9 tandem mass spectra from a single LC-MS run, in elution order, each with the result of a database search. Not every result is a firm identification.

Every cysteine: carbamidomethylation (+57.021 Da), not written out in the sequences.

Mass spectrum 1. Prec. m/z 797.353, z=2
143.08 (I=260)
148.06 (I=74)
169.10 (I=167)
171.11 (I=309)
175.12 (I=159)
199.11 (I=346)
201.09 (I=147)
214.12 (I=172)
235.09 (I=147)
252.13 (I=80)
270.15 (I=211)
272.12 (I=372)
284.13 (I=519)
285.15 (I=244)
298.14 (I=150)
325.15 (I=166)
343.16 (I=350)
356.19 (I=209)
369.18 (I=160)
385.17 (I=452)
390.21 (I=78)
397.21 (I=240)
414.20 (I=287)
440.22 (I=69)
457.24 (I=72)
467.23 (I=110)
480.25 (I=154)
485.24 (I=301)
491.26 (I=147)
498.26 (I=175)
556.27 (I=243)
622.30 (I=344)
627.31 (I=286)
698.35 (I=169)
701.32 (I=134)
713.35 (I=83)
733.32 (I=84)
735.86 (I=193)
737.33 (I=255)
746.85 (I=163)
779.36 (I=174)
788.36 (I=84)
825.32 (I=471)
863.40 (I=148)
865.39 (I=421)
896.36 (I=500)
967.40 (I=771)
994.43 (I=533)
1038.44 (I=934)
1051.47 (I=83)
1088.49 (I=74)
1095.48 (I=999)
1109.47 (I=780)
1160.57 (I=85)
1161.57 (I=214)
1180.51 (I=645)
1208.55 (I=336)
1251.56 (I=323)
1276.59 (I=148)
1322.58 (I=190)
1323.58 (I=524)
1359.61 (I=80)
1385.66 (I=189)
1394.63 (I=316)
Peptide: AAEAAAAAAAPAEEAASE plus a sodium ion in place of a proton (+21.982 Da), site not determined
Chance of being right: 0.90
From protein: Small ribosomal subunit protein bS16 (rpsP, Q57B65)
Marked peaks: b2 143.08 | y1 148.06 | internal AP 169.10 | internal AE 201.09 | internal AAA 214.12 | y2 235.09 | b3 272.12 | internal PAE 298.14 | b4-18 325.15 | b4 343.16 | internal APAE 369.18 | b5 414.20 | a6 457.24 | b6-18 467.23 | b6 485.24 | b7 556.27 | b8 627.31 | b9 698.35 | y8 825.32 | y9 896.36 | y10 967.40 | y11 1038.44 | y12 1109.47 | y13 1180.51 | y14 1251.56 | y15 1322.58 | b16 1359.61

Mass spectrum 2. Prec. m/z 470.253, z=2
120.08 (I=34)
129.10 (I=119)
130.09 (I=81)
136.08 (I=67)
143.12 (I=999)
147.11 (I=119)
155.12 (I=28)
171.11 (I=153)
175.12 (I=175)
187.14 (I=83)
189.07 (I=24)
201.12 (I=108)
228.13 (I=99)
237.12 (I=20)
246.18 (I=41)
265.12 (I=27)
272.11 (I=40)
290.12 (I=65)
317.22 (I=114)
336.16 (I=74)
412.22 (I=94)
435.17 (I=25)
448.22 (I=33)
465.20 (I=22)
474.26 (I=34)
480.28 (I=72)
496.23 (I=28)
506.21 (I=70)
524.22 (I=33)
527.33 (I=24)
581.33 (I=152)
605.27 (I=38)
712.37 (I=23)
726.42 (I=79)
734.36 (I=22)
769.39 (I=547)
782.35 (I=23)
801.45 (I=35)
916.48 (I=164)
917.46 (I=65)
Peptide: GIGMTYAVK
Chance of being right: 0.99
Share of listed intensity explained: 71% | Bond coverage: 7 of 8 | From protein: Pyruvate dehydrogenase E1 component subunit beta (pdhB, Q57D11) | Peptide ends: one end was not made by the enzyme
Marked peaks: y1-18 129.10 | y1-17 130.09 | Y immonium 136.08 | a2 143.12 | y1 147.11 | b2 171.11 | internal GM 189.07 | b3 228.13 | internal TY-28 237.12 | y2 246.18 | internal TY 265.12 | internal GMT-18 272.11 | internal GMT 290.12 | y3 317.22 | internal TYA 336.16 | y4 480.28 | y5 581.33 | b6-18 605.27 | y6 712.37 | y7 769.39

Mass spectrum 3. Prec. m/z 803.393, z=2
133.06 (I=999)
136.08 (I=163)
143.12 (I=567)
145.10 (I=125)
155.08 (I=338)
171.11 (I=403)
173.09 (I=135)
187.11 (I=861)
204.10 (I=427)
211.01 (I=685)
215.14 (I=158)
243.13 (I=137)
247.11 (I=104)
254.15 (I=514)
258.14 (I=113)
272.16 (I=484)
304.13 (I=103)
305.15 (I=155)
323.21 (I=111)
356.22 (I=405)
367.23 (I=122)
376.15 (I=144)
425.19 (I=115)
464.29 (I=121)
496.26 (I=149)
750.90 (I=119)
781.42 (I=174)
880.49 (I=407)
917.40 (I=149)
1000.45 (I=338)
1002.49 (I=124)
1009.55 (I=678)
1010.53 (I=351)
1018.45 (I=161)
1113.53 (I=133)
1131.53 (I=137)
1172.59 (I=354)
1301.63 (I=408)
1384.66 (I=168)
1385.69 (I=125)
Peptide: GITISTAHVEYETAN
Chance of being right: 0.99
Share of listed intensity explained: 60% | Bond coverage: 9 of 14 | From protein: Elongation factor Tu (tuf1, Q2YM08) | Peptide ends: one end was not made by the enzyme
Marked peaks: y1 133.06 | Y immonium 136.08 | a2 143.12 | internal TA-28 145.10 | internal TA-18 155.08 | b2 171.11 | internal TA 173.09 | y2 204.10 | internal IT 215.14 | b3-18 254.15 | b3 272.16 | y3 305.15 | b4-18 367.23 | b10-18(2+) 496.26 | b8 781.42 | b9 880.49 | b10 1009.55 | b11 1172.59 | b12 1301.63 | b13-18 1384.66

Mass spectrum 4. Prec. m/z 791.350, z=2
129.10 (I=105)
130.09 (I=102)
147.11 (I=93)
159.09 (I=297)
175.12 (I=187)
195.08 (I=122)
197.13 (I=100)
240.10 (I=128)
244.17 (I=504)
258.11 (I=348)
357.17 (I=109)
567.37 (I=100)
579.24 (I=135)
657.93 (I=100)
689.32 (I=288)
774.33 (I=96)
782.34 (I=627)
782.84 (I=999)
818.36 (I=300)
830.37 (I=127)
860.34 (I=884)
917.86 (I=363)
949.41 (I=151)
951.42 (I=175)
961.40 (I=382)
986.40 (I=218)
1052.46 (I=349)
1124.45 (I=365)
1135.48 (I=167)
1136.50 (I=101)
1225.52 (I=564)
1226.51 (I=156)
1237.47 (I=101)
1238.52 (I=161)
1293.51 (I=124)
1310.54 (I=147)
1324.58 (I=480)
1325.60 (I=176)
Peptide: QEVTYMSFEGGSPK plus a sodium ion in place of a proton (+21.982 Da), site not determined
Chance of being right: 0.90
From protein: Tol-Pal system protein TolB (tolB, Q57BI3)
Marked peaks: y1-18 129.10 | y1-17 130.09 | y1 147.11 | b2-18 240.10 | y2 244.17 | b2 258.11 | b3 357.17 | y6-17 579.24 | p-18(2+) 782.34 | p-17(2+) 782.84 | y8 830.37 | y9 961.40 | y10 1124.45 | y11 1225.52 | y12 1324.58

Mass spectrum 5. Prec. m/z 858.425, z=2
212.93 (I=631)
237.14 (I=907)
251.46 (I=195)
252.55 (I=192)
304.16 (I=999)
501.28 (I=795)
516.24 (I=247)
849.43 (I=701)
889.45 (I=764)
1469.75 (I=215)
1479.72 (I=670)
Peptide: VHFDNLTPLYPN(deam)ER
Chance of being right: 0.90
Share of listed intensity explained: 53% | Bond coverage: 3 of 13 | From protein: Transcription termination factor Rho (rho, Q57AJ4)
Marked peaks: b2 237.14 | y2 304.16 | y7 889.45 | y12 1479.72

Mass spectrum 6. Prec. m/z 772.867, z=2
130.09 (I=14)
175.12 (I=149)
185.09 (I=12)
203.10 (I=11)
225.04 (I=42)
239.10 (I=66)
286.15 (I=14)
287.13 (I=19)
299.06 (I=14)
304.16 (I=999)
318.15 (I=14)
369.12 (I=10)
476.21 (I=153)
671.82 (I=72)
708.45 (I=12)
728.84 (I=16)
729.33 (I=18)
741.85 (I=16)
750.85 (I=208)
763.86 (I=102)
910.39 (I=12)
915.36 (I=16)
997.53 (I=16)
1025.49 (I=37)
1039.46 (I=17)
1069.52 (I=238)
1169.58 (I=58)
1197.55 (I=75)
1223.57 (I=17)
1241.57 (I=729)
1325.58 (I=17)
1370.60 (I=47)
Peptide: not identified

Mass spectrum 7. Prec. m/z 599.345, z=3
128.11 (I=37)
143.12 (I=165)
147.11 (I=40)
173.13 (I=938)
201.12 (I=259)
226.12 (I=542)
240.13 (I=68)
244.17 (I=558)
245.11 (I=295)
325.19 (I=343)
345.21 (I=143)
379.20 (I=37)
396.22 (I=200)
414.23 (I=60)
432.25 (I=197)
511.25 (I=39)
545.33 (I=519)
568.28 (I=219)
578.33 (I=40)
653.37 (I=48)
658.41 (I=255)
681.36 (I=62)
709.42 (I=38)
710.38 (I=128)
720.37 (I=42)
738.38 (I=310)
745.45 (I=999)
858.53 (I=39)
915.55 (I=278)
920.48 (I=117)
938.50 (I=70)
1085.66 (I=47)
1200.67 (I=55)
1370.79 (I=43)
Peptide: SIPQVAN(deam)GLGISILSTPK
Chance of being right: 0.95
Share of listed intensity explained: 71% | Bond coverage: 12 of 17 | From protein: Small ribosomal subunit protein uS8 (rpsH, Q57CS2)
Marked peaks: y1 147.11 | a2 173.13 | b2 201.12 | y2 244.17 | internal PQV 325.19 | y3 345.21 | internal PQVA 396.22 | y4-18 414.23 | y4 432.25 | y5 545.33 | b6-18 578.33 | y6 658.41 | y7 745.45 | y8 858.53 | y9 915.55 | b10-18 920.48 | b10 938.50 | y11 1085.66 | y14 1370.79

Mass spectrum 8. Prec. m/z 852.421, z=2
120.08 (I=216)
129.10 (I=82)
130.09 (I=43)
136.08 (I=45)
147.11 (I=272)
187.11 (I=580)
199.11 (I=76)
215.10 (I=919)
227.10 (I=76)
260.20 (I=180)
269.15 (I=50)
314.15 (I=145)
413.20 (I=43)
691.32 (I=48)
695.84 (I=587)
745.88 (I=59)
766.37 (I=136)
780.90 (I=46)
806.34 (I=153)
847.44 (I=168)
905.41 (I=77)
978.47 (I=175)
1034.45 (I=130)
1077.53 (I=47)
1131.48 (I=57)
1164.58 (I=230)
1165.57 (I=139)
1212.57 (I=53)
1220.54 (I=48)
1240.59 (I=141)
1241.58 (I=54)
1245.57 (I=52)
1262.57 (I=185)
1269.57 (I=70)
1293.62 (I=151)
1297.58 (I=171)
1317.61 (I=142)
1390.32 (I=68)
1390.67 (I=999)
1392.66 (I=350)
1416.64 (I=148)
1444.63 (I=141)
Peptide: unassigned

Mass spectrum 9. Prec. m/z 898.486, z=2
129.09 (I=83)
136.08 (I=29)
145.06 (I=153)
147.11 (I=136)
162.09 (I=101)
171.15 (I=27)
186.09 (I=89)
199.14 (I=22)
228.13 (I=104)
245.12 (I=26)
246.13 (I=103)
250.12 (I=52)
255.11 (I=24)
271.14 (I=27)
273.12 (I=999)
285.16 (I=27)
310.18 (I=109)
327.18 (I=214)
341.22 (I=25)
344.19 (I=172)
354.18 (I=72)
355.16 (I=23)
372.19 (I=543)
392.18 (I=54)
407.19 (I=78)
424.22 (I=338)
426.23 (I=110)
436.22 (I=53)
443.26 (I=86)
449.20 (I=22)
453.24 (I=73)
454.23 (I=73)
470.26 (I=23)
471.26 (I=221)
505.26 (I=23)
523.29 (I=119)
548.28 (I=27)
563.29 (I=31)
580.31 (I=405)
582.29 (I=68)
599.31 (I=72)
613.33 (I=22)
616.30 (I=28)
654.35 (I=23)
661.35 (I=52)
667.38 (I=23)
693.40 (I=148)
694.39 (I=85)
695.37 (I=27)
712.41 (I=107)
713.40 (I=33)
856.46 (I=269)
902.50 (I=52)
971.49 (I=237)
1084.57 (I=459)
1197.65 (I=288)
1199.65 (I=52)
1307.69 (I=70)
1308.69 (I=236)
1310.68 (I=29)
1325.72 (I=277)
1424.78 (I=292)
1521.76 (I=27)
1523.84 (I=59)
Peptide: SGQVVQILDYLGVNYK
Chance of being right: 0.99
Share of listed intensity explained: 85% | Bond coverage: 13 of 15 | From protein: Glutaredoxin (BruAb1_0848, Q57DS0) | Peptide ends: one end was not made by the enzyme
Marked peaks: Y immonium 136.08 | b2 145.06 | internal VV-28 171.15 | internal GQ 186.09 | internal VV 199.14 | internal QV 228.13 | a3 245.12 | b3-18 255.11 | internal GVN 271.14 | b3 273.12 | internal GQV 285.16 | y2 310.18 | internal VQI 341.22 | a4 344.19 | b4-18 354.18 | b4-17 355.16 | b4 372.19 | internal LDY 392.18 | y3-17 407.19 | y3 424.22 | a5 443.26 | internal DYLG 449.20 | b5-18 453.24 | b5-17 454.23 | internal QILD 470.26 | b5 471.26 | internal ILDY 505.26 | y4 523.29 | y5-17 563.29 | y5 580.31 | b6-17 582.29 | b6 599.31 | y6 693.40 | b7-18 694.39 | b7-17 695.37 | b7 712.41 | y7 856.46 | y8 971.49 | y9 1084.57 | y10 1197.65 | b11-17 1199.65 | y11-18 1307.69 | y11-17 1308.69 | y11 1325.72 | y12 1424.78 | y13 1523.84

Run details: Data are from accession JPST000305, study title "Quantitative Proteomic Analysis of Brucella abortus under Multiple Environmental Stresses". The sample originates from Brucella abortus. Cells were washed, sonicated in lysis buffer, then proteins were reduced, alkylated and trypsin-digested in solution. Nano-LC C18, 195 min gradient, Q Exactive HF, data-dependent top-15 HCD, label-free quantification with Proteome Discoverer/SEQUEST. The sample: strain: 104-M; material: cells. The peptides come from proteins digested with trypsin.